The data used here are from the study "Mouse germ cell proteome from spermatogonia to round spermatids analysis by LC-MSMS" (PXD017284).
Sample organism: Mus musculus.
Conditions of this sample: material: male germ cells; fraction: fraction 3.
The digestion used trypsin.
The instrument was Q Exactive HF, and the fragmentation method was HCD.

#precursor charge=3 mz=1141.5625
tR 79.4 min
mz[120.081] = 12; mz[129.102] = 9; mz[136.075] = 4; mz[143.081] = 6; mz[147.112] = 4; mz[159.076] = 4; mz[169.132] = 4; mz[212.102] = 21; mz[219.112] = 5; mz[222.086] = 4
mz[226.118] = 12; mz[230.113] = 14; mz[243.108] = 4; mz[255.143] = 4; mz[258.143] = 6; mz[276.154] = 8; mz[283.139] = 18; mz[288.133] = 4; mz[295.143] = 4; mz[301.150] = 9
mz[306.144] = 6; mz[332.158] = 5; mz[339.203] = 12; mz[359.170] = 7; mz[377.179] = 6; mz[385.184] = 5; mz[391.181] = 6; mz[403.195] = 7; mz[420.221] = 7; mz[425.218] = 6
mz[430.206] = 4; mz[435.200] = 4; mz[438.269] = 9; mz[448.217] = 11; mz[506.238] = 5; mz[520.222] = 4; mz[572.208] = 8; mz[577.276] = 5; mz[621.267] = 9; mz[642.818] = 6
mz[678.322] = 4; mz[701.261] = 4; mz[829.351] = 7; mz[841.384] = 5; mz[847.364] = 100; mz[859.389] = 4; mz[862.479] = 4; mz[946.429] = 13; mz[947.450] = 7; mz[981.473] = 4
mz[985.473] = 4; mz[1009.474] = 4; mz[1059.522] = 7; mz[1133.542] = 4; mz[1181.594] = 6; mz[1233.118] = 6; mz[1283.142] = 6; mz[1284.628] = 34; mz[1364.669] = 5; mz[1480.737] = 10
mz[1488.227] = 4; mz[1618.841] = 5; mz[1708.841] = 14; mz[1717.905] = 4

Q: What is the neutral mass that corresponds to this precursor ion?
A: From (m/z − 1.00728) × 3 we get 3421.666 Da.

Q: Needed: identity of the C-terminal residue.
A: Lysine [K].

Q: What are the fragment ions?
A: y1 +K 147.112 | y2 +E 276.154 | y3 +D 391.181 | y4 +E 520.222 | y5 +T 621.267 | y7 +PE 847.364 | y8 +V 946.429 | y9 +L 1059.522 | y11 +PQ 1284.628 | y11++ 642.818 | y13 +PV 1480.737 | y15 +PM 1708.841 | y22++ 1233.118 | y26++ 1488.227 | b2 +AA 143.081 | b3 +S 230.113 | b4 +A 301.150 | b5 +F 448.217 | b8 +FTY 859.389 | y1-H2O 129.102 | y2-H2O 258.143 | y7-H2O 829.351 | b3-H2O 212.102 | b4-H2O 283.139 | b5-H2O 430.206 | b6-H2O 577.276 | b7-H2O 678.322 | b8-H2O 841.384 | a5 420.221 | int. AS 159.076 | int. AF 219.112 | int. PQ 226.118 | int. NQ 243.108 | int. SAF-H2O 288.133 | int. FF 295.143 | int. SAF 306.144 | int. PQL 339.203 | int. ASAF 377.179 | int. PMPV 425.218 | int. VPQL 438.269 | int. PETEDE 701.261 | immonium F 120.081 | immonium Y 136.075

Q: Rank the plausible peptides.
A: AASAFFTYVSLNQEGKPMPVPQLVPETEDEK (prob. 99%)

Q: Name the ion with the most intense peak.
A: The peak at m/z 847.364 belongs to y7, i.e. the last 7 residues (PETEDEK), charge 1+.

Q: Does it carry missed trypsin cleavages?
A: No missed sites.

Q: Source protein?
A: Cytosolic acyl coenzyme A thioester hydrolase (Acot7, Q91V12), residues 326 to 356.

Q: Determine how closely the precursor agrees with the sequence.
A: m/z (calc) = 1141.5657; error = -2.8 ppm.